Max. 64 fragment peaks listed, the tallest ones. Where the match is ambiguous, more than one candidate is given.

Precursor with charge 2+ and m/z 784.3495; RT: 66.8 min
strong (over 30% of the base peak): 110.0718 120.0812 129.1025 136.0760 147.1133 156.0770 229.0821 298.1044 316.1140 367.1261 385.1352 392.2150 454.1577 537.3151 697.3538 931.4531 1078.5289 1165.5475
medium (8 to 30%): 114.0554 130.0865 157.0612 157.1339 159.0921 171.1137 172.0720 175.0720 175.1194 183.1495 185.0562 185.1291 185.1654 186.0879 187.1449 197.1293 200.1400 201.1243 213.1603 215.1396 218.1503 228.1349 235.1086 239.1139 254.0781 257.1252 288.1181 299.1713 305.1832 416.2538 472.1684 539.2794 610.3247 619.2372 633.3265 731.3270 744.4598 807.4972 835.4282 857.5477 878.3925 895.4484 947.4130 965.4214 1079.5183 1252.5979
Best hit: (+42.01)-ADSSSFFSSAFSSAK
How sure: 99%
Alternative assignments: none
Mods: acetylation on the N-terminus
Formula: C69H98N16O26
Calculated mass: 1566.6838 Da
Matched intensity: 55%
Bond coverage: 13 of 14
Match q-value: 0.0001
Measured neutral mass: 1566.684 Da
Order not fixed by the main ion series: F7-S8
Assignments: 114.0554 b(1), 120.0812 F immonium, 129.1025 y(1)-H2O, 130.0865 y(1)-NH3, 147.1133 y(1), 157.0612 internal SS-H2O, 175.0720 internal SS, 200.1400 y(2)-H2O, 201.1243 y(2)-NH3, 218.1503 y(2), 229.0821 b(2), 235.1086 internal SF, 288.1181 a(3), 298.1044 b(3)-H2O, 305.1832 y(3), 316.1140 b(3), 385.1352 b(4)-H2O, 392.2150 y(4), 472.1684 b(5)-H2O, 539.2794 y(5), 610.3247 y(6), 619.2372 b(6)-H2O, 697.3538 y(7), 931.4531 y(9), 1078.5289 y(10), 1165.5475 y(11), 1252.5979 y(12)

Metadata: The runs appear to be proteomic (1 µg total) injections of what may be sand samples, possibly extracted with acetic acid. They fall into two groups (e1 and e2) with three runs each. Enzyme used for proteolysis: trypsin. Frag. method: HCD.